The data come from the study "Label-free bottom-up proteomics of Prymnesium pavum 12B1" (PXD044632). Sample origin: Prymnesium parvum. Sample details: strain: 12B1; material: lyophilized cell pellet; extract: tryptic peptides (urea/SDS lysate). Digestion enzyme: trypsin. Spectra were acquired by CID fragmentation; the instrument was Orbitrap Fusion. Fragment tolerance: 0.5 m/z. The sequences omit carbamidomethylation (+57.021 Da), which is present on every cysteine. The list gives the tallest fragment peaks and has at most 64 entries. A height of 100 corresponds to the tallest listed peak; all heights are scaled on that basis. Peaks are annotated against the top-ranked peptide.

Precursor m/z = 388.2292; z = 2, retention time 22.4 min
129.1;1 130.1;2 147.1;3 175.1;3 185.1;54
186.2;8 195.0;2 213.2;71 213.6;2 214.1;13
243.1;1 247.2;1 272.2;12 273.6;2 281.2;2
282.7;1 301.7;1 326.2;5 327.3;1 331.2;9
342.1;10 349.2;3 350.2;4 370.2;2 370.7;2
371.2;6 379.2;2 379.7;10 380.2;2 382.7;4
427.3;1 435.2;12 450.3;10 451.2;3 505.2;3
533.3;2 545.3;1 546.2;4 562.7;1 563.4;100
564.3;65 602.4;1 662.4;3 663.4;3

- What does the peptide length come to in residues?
  7 amino acid residues.

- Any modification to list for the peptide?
  No, none to report.

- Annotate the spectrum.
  [(147.1, "y1 +K"), (349.2, "y3 +SD"), (450.3, "y4 +T"), (563.4, "y5 +I"), (662.4, "y6 +V"), (213.2, "b2 +IV"), (326.2, "b3 +I"), (427.3, "b4 +T"), (331.2, "y3-H2O"), (546.2, "y5-NH3"), (185.1, "a2"), (379.2, "parent-H2O++"), (451.2, "y4 isotope")]

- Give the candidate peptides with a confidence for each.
  IVITSDK
Estimated probability: 98%
Not ruled out: none found

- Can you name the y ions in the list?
  y1, y3, y4, y5 and y6.

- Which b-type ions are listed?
  b2, b3 and b4.

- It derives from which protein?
  Glycosyl transferase family 1 domain-containing protein (AB1Y20_005639, A0AB34J6M2), residues 532 to 538.

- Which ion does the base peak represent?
  m/z 563.4 is due to y5, that is, the last 5 residues (ITSDK), charge 1+.